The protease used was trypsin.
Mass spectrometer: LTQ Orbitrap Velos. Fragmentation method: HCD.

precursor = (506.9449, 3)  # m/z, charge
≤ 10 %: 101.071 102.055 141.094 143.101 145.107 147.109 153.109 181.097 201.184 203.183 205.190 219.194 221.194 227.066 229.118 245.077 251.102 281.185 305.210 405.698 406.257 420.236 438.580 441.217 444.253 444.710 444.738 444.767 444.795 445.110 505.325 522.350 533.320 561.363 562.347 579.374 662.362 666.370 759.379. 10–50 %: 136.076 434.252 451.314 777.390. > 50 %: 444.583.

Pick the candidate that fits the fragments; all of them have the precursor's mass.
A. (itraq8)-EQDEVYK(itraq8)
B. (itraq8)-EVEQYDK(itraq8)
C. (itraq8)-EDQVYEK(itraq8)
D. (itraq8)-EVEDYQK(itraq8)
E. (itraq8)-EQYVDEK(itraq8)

D fits best.

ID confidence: 99%
Peak assignments:
y1 451.31
y2 579.37
b1 434.25
b2 533.32
b3 662.36
b4 777.39
y2-H2O 561.36
y2-NH3 562.35
b4-H2O 759.38
a1 406.26
a2 505.33
int. ED-H2O 227.07
int. VE 229.12
int. ED 245.08
Q immonium 101.07
E immonium 102.06
Y immonium 136.08
intact tag 305.21